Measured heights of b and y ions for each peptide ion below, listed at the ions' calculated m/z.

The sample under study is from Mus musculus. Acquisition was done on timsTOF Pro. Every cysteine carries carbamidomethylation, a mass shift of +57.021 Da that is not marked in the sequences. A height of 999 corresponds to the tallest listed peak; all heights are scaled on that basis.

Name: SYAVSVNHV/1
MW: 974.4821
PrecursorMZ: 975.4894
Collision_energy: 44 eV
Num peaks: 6
322.140 520 b3
555.289 452 y5
607.309 547 b6
654.357 999 y6
721.352 602 b7
858.410 424 b8

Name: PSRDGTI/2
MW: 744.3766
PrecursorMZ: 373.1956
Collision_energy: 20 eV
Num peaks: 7
341.193 237 b3
405.198 163 y4
456.220 284 b4
513.242 160 b5
561.299 308 y5
614.289 441 b6
648.331 999 y6

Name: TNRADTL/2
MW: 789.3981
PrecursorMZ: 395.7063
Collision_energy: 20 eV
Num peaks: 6
372.199 480 b3
443.236 440 b4
558.263 767 b5
575.315 576 y5
659.311 999 b6
689.358 431 y6

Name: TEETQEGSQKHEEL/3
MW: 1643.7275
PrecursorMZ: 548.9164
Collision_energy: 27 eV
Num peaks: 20
360.140 273 b3
435.719 452 y7^2
461.188 268 b4
464.230 452 y8^2
527.246 123 y4
528.751 251 y9^2
589.246 363 b5
592.781 514 y10^2
643.305 999 y11^2
655.341 223 y5
692.802 441 b12^2
707.826 910 y12^2
718.289 195 b6
757.324 380 b13^2
772.347 419 y13^2
775.310 324 b7
783.400 301 y6
870.432 184 y7
927.453 218 y8
1056.496 212 y9

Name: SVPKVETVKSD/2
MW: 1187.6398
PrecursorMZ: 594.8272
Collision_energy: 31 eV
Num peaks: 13
349.172 267 y3
412.255 241 b4
448.240 301 y4
511.324 443 b5
549.288 164 y5
640.366 327 b6
678.330 383 y6
741.414 319 b7
777.399 999 y7
840.483 276 b8
905.494 202 y8
968.578 146 b9
1002.547 986 y9

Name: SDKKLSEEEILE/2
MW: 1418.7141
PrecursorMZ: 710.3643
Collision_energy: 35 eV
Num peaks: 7
374.229 928 y3
459.256 899 b4
572.340 771 b5
659.372 856 b6
788.415 614 b7
848.388 999 y7
1046.500 785 b9

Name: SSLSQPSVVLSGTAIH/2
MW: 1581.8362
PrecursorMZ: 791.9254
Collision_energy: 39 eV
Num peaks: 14
340.198 864 y3
375.187 913 b4
498.267 624 y5
503.246 768 b5
585.299 106 y6
600.299 298 b6
687.331 682 b7
698.383 999 y7
786.399 557 b8
797.452 778 y8
896.520 86 y9
983.552 471 y10
998.552 567 b10
1080.605 826 y11

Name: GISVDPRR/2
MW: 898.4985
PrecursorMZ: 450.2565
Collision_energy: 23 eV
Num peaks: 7
357.213 68 b4
428.273 999 y3
472.240 340 b5
543.300 288 y4
642.368 515 y5
725.394 151 b7
729.400 659 y6

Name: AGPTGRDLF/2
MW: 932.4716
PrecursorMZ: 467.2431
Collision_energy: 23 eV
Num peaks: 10
327.166 369 b4
394.197 612 y3
540.289 225 b6
550.298 360 y4
607.320 999 y5
655.316 351 b7
708.367 819 y6
768.400 414 b8
805.420 657 y7
862.442 927 y8

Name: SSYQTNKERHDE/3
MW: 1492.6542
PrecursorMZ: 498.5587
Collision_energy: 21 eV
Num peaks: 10
400.146 573 y3
514.741 573 y8^2
578.771 417 y9^2
616.294 356 b10^2
660.302 999 y10^2
673.808 191 b11^2
703.818 434 y11^2
813.385 408 y6
927.428 504 y7
1028.476 365 y8